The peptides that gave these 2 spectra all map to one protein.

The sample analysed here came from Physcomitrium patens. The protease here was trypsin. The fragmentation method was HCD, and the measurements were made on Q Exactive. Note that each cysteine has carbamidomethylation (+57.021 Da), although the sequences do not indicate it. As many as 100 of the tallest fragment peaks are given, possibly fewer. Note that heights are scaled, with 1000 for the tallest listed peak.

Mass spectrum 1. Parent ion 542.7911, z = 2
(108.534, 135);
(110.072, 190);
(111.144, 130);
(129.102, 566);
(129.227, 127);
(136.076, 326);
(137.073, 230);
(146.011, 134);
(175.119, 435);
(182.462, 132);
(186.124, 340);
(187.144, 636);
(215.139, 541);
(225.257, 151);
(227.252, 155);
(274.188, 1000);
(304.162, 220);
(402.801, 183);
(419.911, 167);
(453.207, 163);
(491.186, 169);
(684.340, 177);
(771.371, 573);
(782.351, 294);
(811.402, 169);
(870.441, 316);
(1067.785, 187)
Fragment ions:
  175.119 y1 +R
  274.188 y2 +V
  684.340 y6
  771.371 y7 +S
  870.441 y8 +V
  215.139 b2 +TL
  811.402 b8
  187.144 a2
  110.072 imm(H)
ID: TLVSHTGDVR
Certainty: firm
Other candidates: none found

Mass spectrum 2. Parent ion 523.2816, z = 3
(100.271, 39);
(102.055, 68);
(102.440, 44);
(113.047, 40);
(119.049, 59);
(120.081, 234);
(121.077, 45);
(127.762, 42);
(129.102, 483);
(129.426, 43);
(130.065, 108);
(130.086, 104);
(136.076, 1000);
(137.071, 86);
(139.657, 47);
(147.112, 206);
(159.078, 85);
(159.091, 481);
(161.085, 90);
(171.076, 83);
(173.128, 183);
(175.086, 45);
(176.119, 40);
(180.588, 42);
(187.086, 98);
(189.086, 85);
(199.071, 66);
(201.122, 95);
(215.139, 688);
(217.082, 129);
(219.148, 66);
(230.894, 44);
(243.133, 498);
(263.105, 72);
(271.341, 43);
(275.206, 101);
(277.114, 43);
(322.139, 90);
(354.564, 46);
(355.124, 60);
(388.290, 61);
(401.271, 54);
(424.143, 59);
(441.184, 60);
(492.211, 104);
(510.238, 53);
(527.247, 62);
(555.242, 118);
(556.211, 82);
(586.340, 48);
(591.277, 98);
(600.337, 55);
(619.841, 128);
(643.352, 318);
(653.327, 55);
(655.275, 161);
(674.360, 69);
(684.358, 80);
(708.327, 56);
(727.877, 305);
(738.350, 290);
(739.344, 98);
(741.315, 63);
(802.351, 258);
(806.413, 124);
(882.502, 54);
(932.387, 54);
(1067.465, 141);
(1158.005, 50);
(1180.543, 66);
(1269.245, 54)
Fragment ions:
  147.112 y1 +K
  275.206 y2 +K
  388.290 y3 +L
  882.502 y7
  619.841 y10^2 +LQD
  684.358 y11^2 +E
  727.877 y12^2 +S
  201.122 b2 +IS
  1180.543 b10
  129.102 y1-H2O
  130.086 y1-NH3
  173.128 a2
  102.055 imm(E)
ID: ISELQDHIEDLKK
Certainty: firm
Other candidates: none found

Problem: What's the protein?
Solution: Uncharacterized protein (LOC112293626, A0A2K1J972).

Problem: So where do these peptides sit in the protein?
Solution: ISELQDHIEDLKK (138-150), TLVSHTGDVR (275-284).

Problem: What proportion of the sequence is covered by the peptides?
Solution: Coverage = 23/467 residues = 5%.